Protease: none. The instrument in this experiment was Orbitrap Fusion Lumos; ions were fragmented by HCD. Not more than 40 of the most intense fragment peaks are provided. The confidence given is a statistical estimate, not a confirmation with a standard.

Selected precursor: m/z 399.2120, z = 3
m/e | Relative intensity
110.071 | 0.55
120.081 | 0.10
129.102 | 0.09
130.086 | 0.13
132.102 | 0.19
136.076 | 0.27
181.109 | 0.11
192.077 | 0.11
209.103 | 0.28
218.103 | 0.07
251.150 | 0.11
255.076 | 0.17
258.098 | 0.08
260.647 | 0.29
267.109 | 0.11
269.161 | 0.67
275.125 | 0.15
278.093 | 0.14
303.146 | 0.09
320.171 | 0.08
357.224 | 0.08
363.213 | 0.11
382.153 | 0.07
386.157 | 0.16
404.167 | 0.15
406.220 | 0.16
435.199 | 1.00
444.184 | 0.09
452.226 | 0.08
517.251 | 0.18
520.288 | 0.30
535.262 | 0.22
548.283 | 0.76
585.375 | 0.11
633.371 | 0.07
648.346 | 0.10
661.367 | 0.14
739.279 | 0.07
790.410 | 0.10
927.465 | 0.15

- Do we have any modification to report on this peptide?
  No reportable modification.

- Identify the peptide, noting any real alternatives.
  #1 YRDILEHHL - 0.99

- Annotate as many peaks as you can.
  132.10,y1 +L
269.16,y2 +H
406.22,y3 +H
535.26,y4 +E
648.35,y5 +L
320.17,b2 +YR
435.20,b3 +D
218.10,b3^2+
548.28,b4 +I
661.37,b5 +L
790.41,b6 +E
927.47,b7 +H
251.15,y2-H2O
517.25,y4-H2O
303.15,b2-NH3
520.29,a4
633.37,a5
267.11,EH internal
275.13,HH internal
386.16,EHH-H2O internal
404.17,EHH internal
110.07,imm(H)
136.08,imm(Y)